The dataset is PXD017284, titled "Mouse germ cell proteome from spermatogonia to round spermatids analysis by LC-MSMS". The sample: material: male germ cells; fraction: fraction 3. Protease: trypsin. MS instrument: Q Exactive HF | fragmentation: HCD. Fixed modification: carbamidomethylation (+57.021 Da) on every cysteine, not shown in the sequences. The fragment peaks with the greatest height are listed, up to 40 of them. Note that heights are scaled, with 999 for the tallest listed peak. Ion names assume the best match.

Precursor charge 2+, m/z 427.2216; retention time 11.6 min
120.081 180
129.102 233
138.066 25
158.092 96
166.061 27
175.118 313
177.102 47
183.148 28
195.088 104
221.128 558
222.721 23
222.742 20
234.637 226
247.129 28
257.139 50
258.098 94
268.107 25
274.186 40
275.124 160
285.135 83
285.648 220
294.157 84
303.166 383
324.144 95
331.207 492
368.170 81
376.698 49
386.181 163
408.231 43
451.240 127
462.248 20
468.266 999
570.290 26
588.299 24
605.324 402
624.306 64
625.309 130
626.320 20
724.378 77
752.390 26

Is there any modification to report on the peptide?
None to report.

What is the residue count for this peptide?
Length: 7 residues.

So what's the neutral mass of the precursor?
Using (m/z − 1.00728) × 2, the mass is 852.429 Da.

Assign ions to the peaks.
y1 = 175.118, y2 = 274.186, y3 = 331.207, y4 = 468.266, y4++ = 234.637, y5 = 605.324, y5++ = 303.166, y6 = 752.390, y6++ = 376.698, b3 = 386.181, y1-NH3 = 158.092, y4-NH3 = 451.240, y5-NH3 = 588.299, b3-H2O = 368.170, a2 = 221.128, int. HG = 195.088, int. HH-CO = 247.129, int. FH-CO = 257.139, int. HH = 275.124, int. FH = 285.135, int. HGV = 294.157, F immonium = 120.081

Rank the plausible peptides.
TFHHGVR
How sure: 0.99

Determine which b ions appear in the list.
b3.

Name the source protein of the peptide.
Nucleoporin Nup37 (Nup37, Q9CWU9), residues 68 to 74.